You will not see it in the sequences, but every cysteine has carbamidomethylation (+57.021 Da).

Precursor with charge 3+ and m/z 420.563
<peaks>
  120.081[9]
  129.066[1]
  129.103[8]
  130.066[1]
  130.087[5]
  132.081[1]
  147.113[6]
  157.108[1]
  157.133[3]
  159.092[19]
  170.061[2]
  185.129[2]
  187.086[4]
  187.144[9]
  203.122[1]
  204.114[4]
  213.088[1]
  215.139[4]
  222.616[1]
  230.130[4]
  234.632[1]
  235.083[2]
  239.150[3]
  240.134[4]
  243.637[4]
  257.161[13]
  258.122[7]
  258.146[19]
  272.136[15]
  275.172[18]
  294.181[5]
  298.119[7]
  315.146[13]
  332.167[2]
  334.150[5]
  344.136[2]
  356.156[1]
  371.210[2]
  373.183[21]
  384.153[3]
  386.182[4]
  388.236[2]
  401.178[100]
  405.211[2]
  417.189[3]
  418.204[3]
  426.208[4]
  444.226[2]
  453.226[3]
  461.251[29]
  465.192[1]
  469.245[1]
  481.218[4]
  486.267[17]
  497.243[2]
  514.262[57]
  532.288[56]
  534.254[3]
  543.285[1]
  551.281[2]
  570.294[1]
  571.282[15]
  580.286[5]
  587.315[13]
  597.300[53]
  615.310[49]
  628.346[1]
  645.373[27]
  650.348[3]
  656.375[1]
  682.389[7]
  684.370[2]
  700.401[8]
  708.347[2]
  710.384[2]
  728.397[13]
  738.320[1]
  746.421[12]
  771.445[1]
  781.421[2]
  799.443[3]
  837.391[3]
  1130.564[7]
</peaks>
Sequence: RDEITLAWQK (0.99)
Modifications: none
Molecular formula: C56H90N16O17
Calculated monoisotopic mass: 1258.6670 Da
Matched intensity: 81%
Cleavages seen: 8 of 9
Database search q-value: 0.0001
Observed mass: 1258.667 Da
Identified fragments:
129.103 → y1-H2O
130.087 → y1-NH3
147.113 → y1
157.133 → int. LA-CO
159.092 → W immonium
185.129 → int. LA
187.144 → int. IT-CO
215.139 → int. IT
222.616 → y3-NH3^2+
230.130 → int. AW-CO
257.161 → y2-H2O
258.122 → int. AW
258.146 → y2-NH3
272.136 → b2
275.172 → y2
315.146 → int. WQ
371.210 → int. LAW
373.183 → a3
384.153 → b3-NH3
386.182 → int. AWQ
401.178 → b3
444.226 → y3-NH3
461.251 → y3
486.267 → y8-NH3^2+
514.262 → b4
532.288 → y4
543.285 → y9-H2O^2+
587.315 → a5
597.300 → b5-H2O
615.310 → b5
628.346 → y5-NH3
645.373 → y5
700.401 → a6
710.384 → b6-H2O
728.397 → b6
746.421 → y6
781.421 → b7-H2O

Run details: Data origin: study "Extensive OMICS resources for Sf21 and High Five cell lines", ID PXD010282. Species listed for the study: Spodoptera frugiperda and Trichoplusia ni. Recorded for this sample: strain: High Five; material: cells; extract: tryptic peptides, high pH reversed-phase prefractionated; method: MaxQuant Andromeda peak list, HCD FTMS. The proteins were cleaved with trypsin. These are deconvoluted peaks, so an ion of higher charge, the precursor included, can appear at its 1+ m/z.